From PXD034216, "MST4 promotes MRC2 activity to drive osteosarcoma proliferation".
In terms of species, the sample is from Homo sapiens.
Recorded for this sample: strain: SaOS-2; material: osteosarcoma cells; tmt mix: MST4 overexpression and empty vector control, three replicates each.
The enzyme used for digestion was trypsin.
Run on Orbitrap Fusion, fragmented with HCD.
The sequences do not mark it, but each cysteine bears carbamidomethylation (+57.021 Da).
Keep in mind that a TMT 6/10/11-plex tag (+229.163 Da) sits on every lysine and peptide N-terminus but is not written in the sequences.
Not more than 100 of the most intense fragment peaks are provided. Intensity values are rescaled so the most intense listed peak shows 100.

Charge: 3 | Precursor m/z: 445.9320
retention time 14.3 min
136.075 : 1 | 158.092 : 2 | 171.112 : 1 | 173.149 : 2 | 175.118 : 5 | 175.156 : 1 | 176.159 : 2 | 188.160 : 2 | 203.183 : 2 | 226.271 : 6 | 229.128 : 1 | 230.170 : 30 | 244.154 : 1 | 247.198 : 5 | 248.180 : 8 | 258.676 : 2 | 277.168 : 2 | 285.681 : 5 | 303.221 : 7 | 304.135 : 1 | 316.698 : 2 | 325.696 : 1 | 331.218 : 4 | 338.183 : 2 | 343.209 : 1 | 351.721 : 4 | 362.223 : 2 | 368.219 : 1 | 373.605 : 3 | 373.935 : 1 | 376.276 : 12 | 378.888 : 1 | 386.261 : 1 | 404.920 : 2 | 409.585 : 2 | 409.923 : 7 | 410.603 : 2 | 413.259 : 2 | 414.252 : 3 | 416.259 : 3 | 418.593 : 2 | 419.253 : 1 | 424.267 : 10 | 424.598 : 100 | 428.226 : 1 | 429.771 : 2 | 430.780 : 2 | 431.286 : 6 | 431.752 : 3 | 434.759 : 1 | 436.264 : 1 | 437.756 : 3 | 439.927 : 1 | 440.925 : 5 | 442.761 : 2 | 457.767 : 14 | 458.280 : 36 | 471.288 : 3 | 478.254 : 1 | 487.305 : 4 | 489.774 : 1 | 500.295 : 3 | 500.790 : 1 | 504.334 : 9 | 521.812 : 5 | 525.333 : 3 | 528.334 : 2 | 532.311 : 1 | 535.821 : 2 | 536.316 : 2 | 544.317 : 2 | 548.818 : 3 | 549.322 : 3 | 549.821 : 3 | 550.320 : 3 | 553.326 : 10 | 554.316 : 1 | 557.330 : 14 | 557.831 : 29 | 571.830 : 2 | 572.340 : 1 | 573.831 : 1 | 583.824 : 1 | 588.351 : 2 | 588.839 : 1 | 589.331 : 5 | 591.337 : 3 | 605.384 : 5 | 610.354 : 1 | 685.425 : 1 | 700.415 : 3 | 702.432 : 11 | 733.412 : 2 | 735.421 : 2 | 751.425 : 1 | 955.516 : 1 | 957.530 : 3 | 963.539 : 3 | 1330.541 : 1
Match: TM(+15.99)RPTQK
Confidence: fairly high
Precursor error: -0.3 ppm | Intensity explained: 40% | Protein: Protein RRP5 homolog (PDCD11, Q14690) | Taxon: Homo sapiens | Residues whose order the peaks leave open: none
Peak identities: p-CH4SO+++ (424.598), cleaved tag (230.170), y1 (376.276), y4 (702.432), y2 (504.334), a1 (303.221), y3 (605.384), y4++ (351.721), b1 (331.218), y2-NH3 (487.305), b2-CH4SO (414.252), y5++ (429.771), y3-NH3 (588.351), y4-NH3++ (343.209), p-H2O+++ (439.927), b2 (478.254)